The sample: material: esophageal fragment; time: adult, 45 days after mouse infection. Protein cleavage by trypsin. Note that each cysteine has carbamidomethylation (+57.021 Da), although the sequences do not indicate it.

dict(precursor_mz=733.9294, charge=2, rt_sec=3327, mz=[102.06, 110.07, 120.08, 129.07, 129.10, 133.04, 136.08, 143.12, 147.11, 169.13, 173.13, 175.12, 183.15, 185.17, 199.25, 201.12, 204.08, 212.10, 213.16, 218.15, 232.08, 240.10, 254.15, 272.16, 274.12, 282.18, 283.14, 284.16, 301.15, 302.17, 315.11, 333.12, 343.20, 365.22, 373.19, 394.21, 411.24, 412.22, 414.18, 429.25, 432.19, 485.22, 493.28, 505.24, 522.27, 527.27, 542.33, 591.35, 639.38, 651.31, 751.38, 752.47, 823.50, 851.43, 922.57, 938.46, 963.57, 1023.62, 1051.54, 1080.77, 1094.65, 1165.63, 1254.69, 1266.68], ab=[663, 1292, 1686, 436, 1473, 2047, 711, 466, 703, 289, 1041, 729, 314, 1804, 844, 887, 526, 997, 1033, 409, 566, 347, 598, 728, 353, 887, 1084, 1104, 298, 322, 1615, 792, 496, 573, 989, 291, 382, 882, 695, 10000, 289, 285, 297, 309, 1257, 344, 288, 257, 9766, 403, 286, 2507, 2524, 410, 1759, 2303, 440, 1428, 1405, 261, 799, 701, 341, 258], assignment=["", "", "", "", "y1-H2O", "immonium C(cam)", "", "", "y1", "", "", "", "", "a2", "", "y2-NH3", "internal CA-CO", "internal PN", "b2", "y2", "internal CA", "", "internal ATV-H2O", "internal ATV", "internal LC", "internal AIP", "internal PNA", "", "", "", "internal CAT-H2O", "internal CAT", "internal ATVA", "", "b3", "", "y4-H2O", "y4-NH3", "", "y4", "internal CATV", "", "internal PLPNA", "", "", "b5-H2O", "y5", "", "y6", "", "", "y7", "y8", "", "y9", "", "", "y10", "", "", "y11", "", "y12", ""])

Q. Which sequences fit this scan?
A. VLCATVAIPLPNAK 0.90

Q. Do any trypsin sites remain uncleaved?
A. No site was missed.